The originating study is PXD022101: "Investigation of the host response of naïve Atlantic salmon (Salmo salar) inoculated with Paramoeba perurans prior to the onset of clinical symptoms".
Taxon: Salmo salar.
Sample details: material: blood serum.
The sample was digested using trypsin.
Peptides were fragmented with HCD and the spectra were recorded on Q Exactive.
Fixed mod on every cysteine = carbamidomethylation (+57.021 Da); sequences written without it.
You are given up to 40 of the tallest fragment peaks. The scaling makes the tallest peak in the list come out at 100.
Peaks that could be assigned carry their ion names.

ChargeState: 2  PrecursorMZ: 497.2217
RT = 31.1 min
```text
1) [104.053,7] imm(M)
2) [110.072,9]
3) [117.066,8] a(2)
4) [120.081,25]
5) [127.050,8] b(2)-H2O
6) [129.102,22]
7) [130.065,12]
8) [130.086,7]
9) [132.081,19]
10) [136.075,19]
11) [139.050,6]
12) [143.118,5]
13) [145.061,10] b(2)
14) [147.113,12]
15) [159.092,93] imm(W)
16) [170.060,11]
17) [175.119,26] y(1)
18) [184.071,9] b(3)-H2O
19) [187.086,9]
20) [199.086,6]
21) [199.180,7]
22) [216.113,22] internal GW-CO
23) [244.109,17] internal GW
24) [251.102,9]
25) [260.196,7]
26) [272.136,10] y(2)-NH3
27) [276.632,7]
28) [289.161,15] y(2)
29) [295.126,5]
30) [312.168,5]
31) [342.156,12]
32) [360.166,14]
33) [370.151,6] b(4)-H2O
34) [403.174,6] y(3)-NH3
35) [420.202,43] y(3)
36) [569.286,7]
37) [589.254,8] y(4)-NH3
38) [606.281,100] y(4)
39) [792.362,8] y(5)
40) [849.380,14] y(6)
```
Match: GSGWWMNR
ID confidence: very strong
Modified residues: none
Molecular formula: C44H60N14O11S
Monoisotopic mass: 992.4287 Da
Mass error: +0.2 ppm
Explained intensity: 63%
Bond coverage: 6 of 7
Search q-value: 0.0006
Order not shown by the fragments: G1-S2